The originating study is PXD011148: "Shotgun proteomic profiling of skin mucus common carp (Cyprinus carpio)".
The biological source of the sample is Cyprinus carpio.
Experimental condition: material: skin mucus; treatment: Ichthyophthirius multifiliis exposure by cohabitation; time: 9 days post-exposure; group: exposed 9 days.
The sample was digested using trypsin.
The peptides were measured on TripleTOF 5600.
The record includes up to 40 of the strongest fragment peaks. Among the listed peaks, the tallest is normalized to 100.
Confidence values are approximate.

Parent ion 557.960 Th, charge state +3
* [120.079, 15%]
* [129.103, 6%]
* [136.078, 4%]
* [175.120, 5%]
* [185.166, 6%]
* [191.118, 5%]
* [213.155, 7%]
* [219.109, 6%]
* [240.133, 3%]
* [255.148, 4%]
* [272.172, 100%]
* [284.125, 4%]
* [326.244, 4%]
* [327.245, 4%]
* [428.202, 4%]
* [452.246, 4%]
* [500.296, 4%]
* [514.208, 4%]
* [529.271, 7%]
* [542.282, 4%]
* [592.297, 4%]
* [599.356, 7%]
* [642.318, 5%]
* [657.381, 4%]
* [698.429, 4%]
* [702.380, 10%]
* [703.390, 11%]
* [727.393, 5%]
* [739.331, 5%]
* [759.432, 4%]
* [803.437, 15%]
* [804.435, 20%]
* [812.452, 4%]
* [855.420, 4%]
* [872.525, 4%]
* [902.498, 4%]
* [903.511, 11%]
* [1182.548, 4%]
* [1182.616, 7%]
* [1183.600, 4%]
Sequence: FAPGETEKNVVIDPR - 0.90
Modifications: none
Molecular formula: C74H118N20O24
Theoretical neutral mass: 1670.8628 Da
Explained intensity: 47%
Cleavages seen: 6 of 14
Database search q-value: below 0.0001
Measured neutral mass: 1670.858 Da
Peak annotations:
mz,ion
175.120,y1
272.172,y2
599.356,y5
698.429,y6
812.452,y7
727.393,y13²⁺
219.109,b2
255.148,y2-NH3
191.118,a2
284.125,internal PGE
120.079,imm(F)